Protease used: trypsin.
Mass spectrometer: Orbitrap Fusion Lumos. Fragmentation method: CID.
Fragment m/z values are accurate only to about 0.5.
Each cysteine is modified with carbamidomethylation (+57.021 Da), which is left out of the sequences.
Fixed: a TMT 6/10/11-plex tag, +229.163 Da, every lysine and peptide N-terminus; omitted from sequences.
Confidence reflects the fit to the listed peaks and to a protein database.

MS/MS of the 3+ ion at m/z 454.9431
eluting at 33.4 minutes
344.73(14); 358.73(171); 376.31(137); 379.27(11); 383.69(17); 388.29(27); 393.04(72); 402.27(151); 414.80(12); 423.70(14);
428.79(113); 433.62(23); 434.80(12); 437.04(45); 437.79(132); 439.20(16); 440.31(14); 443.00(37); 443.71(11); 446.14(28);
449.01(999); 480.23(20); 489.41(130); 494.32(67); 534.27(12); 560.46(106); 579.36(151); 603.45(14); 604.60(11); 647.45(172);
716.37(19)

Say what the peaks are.
376.31 = y1 +K, 489.41 = y2 +L, 560.46 = y3 +A, 647.45 = y4 +S, 480.23 = b2 +SY, 579.36 = b3 +V, 358.73 = b4++ +H, 402.27 = b5++ +S, 437.79 = b6++ +A, 494.32 = b7++ +L, 428.79 = b6-H2O++, 449.01 = parent-H2O+++

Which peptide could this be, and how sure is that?
1) SYVHSALK (confidence 99%)